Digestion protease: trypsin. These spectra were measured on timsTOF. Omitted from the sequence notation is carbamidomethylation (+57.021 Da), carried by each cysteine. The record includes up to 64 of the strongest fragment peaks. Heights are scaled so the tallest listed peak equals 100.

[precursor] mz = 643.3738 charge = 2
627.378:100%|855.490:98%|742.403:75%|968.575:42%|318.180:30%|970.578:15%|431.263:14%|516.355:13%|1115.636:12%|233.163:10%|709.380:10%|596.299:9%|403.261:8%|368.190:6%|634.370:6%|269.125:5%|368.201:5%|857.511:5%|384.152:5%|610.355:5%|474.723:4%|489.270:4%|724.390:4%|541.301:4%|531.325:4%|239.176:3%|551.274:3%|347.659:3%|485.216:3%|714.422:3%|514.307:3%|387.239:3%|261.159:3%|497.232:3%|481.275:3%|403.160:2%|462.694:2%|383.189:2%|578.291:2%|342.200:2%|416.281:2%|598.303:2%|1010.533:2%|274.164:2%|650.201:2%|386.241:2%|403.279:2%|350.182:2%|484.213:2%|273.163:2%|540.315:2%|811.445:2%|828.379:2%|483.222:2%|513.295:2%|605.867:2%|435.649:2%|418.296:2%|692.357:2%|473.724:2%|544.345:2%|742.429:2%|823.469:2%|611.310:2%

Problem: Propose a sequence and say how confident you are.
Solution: GLFIIDPNGVIK
Assignment confidence: almost certain
Competing matches: none

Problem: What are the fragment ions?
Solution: 233.163 = int LF-CO, 261.159 = int LF, 318.180 = b3, 342.200 = int IID, 368.190 = int PNGV, 416.281 = y4, 431.263 = b4, 481.275 = int PNGVI, 489.270 = int FIID, 513.295 = y5-NH3, 544.345 = b5, 605.867 = y11-H2O^2, 610.355 = y6-NH3, 627.378 = y6, 634.370 = precursor-H2O^2, 724.390 = y7-H2O, 742.403 = y7, 855.490 = y8, 968.575 = y9, 1115.636 = y10

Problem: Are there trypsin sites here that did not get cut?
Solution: None present.

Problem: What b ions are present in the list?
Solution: b3, b4 and b5.